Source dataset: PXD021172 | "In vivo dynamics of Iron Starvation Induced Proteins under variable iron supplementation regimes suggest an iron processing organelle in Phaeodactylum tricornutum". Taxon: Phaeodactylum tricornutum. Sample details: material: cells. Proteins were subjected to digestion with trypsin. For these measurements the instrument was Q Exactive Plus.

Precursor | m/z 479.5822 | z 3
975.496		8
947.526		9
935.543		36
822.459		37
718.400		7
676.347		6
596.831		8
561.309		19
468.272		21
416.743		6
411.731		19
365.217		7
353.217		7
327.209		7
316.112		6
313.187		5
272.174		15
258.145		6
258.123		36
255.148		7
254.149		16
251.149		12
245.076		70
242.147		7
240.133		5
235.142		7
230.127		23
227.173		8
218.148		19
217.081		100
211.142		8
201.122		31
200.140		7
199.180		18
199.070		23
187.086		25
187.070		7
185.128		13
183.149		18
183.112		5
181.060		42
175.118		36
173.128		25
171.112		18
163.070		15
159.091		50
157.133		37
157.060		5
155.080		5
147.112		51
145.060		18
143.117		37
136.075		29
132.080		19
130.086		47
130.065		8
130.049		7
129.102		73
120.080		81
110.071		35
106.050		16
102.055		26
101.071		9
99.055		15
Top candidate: DEAWIGRPFFAK (confidence 0.99)
Theoretical neutral mass: 1435.7248 Da | Precursor mass error: -0.0 ppm | Cleavages seen: 7 of 11 | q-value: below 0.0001 | Source protein: Lysine 2,3-aminomutase (PTTT1_LOCUS54020, A0A8J9SGT4) | Protein positions: 424-435 | Order taken from the database: D1-E2, G6-F9
Matched peaks: {"217.081": "a2", "120.080": "Imm-F", "129.102": "y1-H2O", "245.076": "b2", "147.112": "y1", "159.091": "Imm-W", "130.086": "y1-NH3", "143.117": "IG-CO internal", "822.459": "y7", "935.543": "y8", "258.123": "AW internal", "201.122": "y2-NH3", "102.055": "Imm-E", "230.127": "AW-CO internal", "468.272": "y8²⁺", "411.731": "y7²⁺", "218.148": "y2", "561.309": "y9²⁺", "171.112": "IG internal", "596.831": "y10²⁺", "327.209": "IGR internal", "365.217": "y3", "200.140": "y2-H2O", "316.112": "b3", "183.112": "y3²⁺"}